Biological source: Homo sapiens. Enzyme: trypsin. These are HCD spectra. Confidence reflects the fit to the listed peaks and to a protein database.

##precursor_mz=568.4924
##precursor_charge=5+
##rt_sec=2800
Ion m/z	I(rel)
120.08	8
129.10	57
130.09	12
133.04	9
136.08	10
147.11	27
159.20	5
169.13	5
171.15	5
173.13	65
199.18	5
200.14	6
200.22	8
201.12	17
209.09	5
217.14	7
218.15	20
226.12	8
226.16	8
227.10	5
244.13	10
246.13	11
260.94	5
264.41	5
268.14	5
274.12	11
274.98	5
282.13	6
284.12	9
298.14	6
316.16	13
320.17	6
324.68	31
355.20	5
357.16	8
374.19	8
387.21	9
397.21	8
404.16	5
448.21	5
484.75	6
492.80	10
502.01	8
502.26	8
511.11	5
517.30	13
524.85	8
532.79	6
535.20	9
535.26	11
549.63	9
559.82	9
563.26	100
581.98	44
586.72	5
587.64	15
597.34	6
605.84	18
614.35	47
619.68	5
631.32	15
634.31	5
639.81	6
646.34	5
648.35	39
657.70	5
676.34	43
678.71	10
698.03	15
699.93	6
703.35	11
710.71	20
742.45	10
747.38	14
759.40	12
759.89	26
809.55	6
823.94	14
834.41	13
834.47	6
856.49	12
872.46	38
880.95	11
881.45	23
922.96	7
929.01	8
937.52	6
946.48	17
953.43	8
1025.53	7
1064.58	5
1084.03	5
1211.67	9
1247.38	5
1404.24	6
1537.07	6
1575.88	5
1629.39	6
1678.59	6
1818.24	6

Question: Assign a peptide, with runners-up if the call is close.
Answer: YRENIASLMDKC[Carbamidomethyl]FPEKNKPGEIAK
Probability: 0.99

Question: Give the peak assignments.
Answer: 120.08 imm. F | 129.10 y1-H2O | 130.09 y1-NH3 | 133.04 imm. C(cam) | 136.08 imm. Y | 147.11 y1 | 200.14 y2-H2O | 201.12 y2-NH3 | 218.15 y2 | 282.13 b4^2 | 284.12 int PGE | 320.17 b2 | 355.20 int PEK | 374.19 b6^2 | 397.21 int PGEI | 404.16 int DKC[Carbamidomethyl] | 492.80 y9^2 | 517.30 y5 | 535.20 int MDKC[Carbamidomethyl] | 535.26 a4 | 563.26 b4 | 587.64 y15^3 | 597.34 y11-NH3^2 | 605.84 y11^2 | 614.35 y6 | 631.32 y16^3 | 648.35 a5 | 676.34 b5 | 698.03 y18^3 | 742.45 y7 | 747.38 b6 | 759.40 y13^2 | 834.41 b7 | 856.49 y8 | 880.95 y15^2 | 881.45 y15^2+i | 946.48 y16^2

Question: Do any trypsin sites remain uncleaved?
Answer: No cut occurred after R2, K11 and K16, so the count is 3.